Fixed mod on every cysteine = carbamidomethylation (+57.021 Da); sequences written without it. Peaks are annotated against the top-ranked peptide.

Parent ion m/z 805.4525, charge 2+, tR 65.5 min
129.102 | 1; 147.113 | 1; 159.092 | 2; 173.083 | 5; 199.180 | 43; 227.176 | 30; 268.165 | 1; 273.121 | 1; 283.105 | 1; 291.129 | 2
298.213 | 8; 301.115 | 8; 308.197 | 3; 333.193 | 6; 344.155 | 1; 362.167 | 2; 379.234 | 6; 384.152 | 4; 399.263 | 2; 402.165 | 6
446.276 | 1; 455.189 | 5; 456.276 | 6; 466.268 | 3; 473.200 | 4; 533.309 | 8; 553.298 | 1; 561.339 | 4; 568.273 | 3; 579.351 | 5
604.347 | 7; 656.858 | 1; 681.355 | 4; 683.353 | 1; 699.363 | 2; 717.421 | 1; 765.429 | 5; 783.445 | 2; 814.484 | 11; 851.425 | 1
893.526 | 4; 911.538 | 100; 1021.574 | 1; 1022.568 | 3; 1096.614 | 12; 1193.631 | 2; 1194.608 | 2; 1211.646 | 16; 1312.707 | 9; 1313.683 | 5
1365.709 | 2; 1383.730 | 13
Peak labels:
y1-H2O 129.102
y1 147.113
imm. W 159.092
a2 199.180
b2 227.176
b3 298.213
int. N[Deamidated]GQ 301.115
int. PPL 308.197
y2 333.193
int. PPLA 379.234
b4 399.263
int. TN[Deamidated]GQ 402.165
y3 446.276
y8²⁺ 456.276
int. PPLAS 466.268
y4 533.309
b6-H2O 553.298
int. PPLASL 579.351
y5 604.347
b7-H2O 681.355
b7 699.363
y7 814.484
y8-H2O 893.526
y8 911.538
y9-H2O 1021.574
y9-NH3 1022.568
y10 1096.614
y11-H2O 1193.631
y11-NH3 1194.608
y11 1211.646
y13-H2O 1365.709
y13 1383.730
Candidate: IIATN[Deamidated]GQPPLASLWK
Assignment confidence: confident
Modified residues: deamidation on N5
Molecular formula: C75H120N18O21
Monoisotopic mass: 1608.8875 Da
Mass error: +1.8 ppm
Protein's organism: Brucella abortus
Neutral mass: 1608.890 Da

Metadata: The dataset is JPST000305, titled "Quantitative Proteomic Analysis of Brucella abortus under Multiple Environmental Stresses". The sample originates from Brucella abortus. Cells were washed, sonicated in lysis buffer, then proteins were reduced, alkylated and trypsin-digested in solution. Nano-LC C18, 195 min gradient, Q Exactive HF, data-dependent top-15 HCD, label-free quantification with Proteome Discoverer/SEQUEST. Sample conditions: strain: 104-M; material: cells. Proteolytic enzyme: trypsin.